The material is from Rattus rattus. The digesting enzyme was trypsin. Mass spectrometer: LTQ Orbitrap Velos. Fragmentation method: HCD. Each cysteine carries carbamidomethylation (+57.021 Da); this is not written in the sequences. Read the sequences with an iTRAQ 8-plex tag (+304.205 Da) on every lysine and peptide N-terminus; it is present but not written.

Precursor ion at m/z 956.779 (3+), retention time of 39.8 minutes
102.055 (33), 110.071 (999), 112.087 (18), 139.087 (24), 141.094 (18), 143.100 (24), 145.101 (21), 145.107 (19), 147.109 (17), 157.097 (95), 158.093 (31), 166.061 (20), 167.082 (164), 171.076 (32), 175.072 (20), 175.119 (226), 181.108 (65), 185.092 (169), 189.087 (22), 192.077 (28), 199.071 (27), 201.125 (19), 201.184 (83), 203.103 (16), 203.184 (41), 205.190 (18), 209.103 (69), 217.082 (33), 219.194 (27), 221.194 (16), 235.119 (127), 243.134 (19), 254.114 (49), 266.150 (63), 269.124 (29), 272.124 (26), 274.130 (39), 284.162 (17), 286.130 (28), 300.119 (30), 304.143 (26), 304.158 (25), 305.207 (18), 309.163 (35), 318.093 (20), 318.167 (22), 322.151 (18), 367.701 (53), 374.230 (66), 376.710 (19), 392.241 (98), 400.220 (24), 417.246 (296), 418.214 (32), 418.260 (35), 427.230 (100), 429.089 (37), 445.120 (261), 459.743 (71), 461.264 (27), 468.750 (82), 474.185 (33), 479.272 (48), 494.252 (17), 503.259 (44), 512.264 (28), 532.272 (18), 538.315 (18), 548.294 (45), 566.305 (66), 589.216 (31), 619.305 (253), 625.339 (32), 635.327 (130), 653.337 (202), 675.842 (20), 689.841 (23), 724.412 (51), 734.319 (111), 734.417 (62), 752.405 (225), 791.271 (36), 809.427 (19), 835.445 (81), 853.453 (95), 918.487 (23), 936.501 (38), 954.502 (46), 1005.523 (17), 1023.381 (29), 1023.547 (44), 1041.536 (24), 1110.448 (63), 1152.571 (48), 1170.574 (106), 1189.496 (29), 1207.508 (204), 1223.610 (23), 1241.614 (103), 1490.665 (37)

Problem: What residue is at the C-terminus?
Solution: It is arginine (R).

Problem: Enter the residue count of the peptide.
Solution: The peptide is 25 residues long.

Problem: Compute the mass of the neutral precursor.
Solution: Result 2867.315 Da; calc: (m/z − 1.00728) × 3.

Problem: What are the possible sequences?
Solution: SSSSVTTSEAHPSVPSSSDDSDLER [99%]

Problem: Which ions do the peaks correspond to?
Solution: 175.119 (y1); 304.158 (y2); 417.246 (y3); 532.272 (y4); 619.305 (y5); 734.319 (y6); 1110.448 (y10); 1207.508 (y11); 1490.665 (y14); 392.241 (b1); 479.272 (b2); 566.305 (b3); 653.337 (b4); 752.405 (b5); 853.453 (b6); 954.502 (b7); 1041.536 (b8); 1170.574 (b9); 1241.614 (b10); 689.841 (b11²⁺); 158.093 (y1-NH3); 400.220 (y3-NH3); 1189.496 (y11-H2O); 461.264 (b2-H2O); 548.294 (b3-H2O); 635.327 (b4-H2O); 835.445 (b6-H2O); 936.501 (b7-H2O); 1152.571 (b9-H2O); 1223.610 (b10-H2O); 538.315 (a3); 625.339 (a4); 724.412 (a5); 157.097 (internal PS-CO); 167.082 (internal PS-H2O); 171.076 (internal TS-H2O); 175.072 (internal SS); 181.108 (internal AH-CO); 185.092 (internal PS); 189.087 (internal TS); 199.071 (internal SE-H2O); 201.125 (internal VT); 203.103 (internal TT); 209.103 (internal AH); 217.082 (internal SE); 235.119 (internal HP); 243.134 (internal LE); 254.114 (internal PSS-H2O); 266.150 (internal PSV-H2O); 272.124 (internal PSS); 284.162 (internal PSV); 304.143 (internal HPS-H2O); 318.093 (internal SDD); 322.151 (internal HPS); 474.185 (internal PSSSD); 589.216 (internal PSSSDD); 102.055 (E immonium); 110.071 (H immonium); 112.087 (R-NH3 immonium); 305.207 (whole tag)

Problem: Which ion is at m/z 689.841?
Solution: At m/z 689.841: b11²⁺, corresponding to the first 11 residues (SSSSVTTSEAH), charge 2+.

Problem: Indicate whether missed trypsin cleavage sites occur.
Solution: The peptide contains none.

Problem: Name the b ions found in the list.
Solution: b1, b2, b3, b4, b5, b6, b7, b8, b9, b10 and b11.

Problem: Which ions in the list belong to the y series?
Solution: y1, y2, y3, y4, y5, y6, y10, y11 and y14.